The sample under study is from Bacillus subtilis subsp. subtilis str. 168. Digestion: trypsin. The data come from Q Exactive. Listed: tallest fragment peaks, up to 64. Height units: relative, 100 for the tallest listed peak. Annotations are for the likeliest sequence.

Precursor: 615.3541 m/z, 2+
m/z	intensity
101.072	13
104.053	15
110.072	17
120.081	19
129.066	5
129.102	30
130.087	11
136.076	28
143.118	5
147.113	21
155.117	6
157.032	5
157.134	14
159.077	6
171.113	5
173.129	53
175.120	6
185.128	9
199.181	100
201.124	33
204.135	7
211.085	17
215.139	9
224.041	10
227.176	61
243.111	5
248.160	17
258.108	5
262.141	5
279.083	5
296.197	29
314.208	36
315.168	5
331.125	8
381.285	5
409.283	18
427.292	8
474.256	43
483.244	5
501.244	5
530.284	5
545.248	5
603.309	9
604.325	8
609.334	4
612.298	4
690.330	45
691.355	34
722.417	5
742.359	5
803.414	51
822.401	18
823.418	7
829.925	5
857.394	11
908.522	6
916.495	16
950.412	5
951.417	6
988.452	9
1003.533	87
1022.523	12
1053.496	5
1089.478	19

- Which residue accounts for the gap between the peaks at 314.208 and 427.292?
  Delta = 113.084; match: leucine or isoleucine (L/I) (residue mass 113.084).

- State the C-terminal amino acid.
  It is lysine (K).

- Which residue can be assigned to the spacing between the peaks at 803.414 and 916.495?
  They sit 113.081 apart, and that matches leucine or isoleucine (L/I) (residue mass 113.084).

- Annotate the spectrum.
  129.102 [y1-H2O] | 130.087 [y1-NH3] | 147.113 [y1] | 173.129 [internal LS-CO] | 199.181 [a2] | 201.124 [internal LS] | 227.176 [b2] | 248.160 [y2] | 296.197 [b3-H2O] | 314.208 [b3] | 409.283 [b4-H2O] | 427.292 [b4] | 474.256 [y4] | 690.330 [y6] | 803.414 [y7] | 916.495 [y8] | 1003.533 [y9]

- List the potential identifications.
  * LLSLISEPETK (secure, 99%)

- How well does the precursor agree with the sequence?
  The deviation from the calculated m/z of 615.3530 is +1.8 ppm.

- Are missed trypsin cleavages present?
  No, none.

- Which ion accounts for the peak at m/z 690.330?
  At m/z 690.330 the ion is y6, which denotes the last 6 residues (SEPETK), charge 1+.